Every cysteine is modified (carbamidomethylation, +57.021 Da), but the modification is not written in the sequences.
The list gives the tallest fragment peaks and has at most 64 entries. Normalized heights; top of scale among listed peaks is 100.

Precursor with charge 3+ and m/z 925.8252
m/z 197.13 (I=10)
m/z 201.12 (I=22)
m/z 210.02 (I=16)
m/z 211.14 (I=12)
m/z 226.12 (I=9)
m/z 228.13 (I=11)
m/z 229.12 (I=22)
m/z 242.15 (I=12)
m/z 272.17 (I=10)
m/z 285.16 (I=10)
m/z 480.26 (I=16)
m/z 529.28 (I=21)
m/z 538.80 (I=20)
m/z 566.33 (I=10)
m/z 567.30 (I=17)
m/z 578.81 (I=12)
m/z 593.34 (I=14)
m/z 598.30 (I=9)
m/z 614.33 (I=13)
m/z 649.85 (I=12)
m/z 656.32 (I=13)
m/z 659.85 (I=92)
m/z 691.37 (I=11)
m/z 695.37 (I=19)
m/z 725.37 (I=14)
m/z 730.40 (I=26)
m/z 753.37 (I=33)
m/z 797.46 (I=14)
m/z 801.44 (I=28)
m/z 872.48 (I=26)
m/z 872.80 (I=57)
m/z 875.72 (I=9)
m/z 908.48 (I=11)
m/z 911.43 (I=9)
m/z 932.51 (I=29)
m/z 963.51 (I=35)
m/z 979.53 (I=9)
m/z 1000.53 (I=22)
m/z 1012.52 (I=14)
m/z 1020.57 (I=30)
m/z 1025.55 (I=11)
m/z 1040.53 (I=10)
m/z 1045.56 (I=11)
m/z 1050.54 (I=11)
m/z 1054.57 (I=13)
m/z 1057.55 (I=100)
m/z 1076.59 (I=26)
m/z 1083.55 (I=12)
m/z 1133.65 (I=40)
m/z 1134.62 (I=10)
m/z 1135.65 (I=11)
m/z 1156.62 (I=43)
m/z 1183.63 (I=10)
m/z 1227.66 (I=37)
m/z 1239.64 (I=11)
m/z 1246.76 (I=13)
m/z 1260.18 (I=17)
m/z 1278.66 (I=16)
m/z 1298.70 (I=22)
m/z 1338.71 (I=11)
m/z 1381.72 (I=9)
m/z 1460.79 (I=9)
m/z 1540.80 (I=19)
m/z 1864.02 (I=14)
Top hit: SAPPGPFAWPLIGNAAAVGQAAHLSFAR as its M+1 isotope
Assignment confidence: 90%
Alternatives: none close
PTMs: none | Chemical formula: C129H192N36O33 | Matched intensity: 53% | Source protein: Cytochrome P450 1B1 (CYP1B1, Q16678) | Location: 49-76 | Protein's organism: Homo sapiens | Residues the ladder does not order: S1-A2, P4-P6, F7-A8, P10-I12, G13-A15, S25-R28
Explained peaks: 201.12 = int. LS, 211.14 = int. PL, 228.13 = a(3), 242.15 = int. AAV, 285.16 = int. IGN, 480.26 = y(4), 529.28 = y(10)^2, 566.33 = int. PLIGNA, 578.81 = y(11)^2, 593.34 = y(5), 614.33 = y(12)^2, 649.85 = y(13)^2, 656.32 = int. PGPFAW, 725.37 = b(8), 730.40 = y(6), 801.44 = y(7), 872.48 = y(8), 872.80 = y(26)^3, 911.43 = b(9), 932.51 = y(19)^2, 1000.53 = y(9), 1025.55 = y(20)^2, 1040.53 = y(10)-17, 1057.55 = y(10), 1134.62 = y(22)^2, 1156.62 = y(11), 1227.66 = y(12), 1260.18 = y(25)^2, 1298.70 = y(13), 1540.80 = y(16), 1864.02 = y(19)

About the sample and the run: Species sampled: Homo sapiens. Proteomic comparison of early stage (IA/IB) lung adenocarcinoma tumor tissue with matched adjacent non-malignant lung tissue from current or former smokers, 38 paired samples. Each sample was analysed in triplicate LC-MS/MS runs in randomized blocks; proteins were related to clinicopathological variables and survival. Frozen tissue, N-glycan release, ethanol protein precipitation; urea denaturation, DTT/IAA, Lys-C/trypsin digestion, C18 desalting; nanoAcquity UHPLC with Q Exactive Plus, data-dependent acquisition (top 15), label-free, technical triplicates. Recorded for this sample: material: lung tissue; clinical group: lung adenocarcinoma tumor; method: nanoLC-MS/MS, Q Exactive Plus, data-dependent, label-free. Digested with trypsin. Fragmentation = HCD.